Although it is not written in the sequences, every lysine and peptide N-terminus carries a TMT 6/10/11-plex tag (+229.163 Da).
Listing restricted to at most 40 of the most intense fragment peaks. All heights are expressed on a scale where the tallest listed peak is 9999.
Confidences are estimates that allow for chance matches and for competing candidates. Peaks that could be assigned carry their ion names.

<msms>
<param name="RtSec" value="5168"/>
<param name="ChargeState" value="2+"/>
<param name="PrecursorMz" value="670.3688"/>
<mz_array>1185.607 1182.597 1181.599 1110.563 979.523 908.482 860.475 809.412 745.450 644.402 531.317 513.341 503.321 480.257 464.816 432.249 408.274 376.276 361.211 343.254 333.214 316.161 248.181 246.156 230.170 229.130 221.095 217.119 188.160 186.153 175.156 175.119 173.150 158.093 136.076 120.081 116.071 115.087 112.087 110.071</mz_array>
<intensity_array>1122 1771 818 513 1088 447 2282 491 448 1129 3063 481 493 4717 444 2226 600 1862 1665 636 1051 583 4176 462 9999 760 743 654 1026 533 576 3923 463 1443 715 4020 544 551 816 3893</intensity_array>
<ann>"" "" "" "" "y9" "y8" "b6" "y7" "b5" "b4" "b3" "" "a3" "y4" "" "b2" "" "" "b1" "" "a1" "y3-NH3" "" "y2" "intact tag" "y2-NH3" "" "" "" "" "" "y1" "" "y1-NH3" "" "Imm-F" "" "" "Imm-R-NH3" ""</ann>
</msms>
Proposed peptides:
1. MAVITDFSAR - confident
Elemental formula: C56[13C]4H99N14[15N]O17S; Monoisotopic mass: 1338.7169 Da; From protein: Vacuolar protein sorting-associated protein 51 homolog (VPS51, Q9UID3); Protein positions: 143-152; Species: Homo sapiens; Neutral mass: 1338.723 Da

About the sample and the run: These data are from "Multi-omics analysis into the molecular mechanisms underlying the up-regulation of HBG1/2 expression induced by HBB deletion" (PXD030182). Sample from Homo sapiens. Conditions of this sample: strain: HUDEP2; material: cells; mixed conditions: wild type and HBB knockout. Digested with trypsin. The mass spectrometer used was LTQ Orbitrap, with HCD as the fragmentation method.